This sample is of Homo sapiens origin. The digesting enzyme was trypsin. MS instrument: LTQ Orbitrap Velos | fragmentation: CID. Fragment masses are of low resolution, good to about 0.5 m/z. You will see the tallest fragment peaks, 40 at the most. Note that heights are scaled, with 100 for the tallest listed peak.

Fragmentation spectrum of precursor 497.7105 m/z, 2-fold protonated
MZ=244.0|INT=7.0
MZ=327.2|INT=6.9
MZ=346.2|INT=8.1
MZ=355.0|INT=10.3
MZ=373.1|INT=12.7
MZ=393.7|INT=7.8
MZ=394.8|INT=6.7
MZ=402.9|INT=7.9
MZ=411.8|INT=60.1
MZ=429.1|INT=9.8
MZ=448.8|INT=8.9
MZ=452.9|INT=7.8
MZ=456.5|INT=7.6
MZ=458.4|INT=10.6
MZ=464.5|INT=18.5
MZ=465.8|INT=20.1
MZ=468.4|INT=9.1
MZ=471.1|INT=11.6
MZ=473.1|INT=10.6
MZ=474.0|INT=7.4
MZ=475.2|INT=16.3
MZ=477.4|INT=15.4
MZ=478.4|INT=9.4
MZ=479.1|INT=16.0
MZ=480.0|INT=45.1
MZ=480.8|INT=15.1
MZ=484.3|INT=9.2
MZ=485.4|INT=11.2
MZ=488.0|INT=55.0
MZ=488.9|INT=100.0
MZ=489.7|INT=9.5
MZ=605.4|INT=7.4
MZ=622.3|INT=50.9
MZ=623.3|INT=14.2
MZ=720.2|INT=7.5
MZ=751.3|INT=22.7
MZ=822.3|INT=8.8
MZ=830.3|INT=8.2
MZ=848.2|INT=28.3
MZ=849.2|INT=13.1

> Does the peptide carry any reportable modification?
The answer is yes: oxidation on M6.

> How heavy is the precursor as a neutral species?
993.406 Da [(m/z − 1.00728) × 2].

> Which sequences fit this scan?
GDAEEM[+15.9949]AQK (firm)

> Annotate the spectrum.
346.2 is y(3) | 622.3 is y(5) | 751.3 is y(6) | 822.3 is y(7) | 411.8 is y(7)^2+ | 244.0 is b(3) | 373.1 is b(4) | 720.2 is b(7) | 848.2 is b(8) | 605.4 is y(5)-17 | 355.0 is b(4)-18 | 830.3 is b(8)-18 | 488.9 is precursor-18^2+ | 623.3 is y(5) 13C | 849.2 is b(8) 13C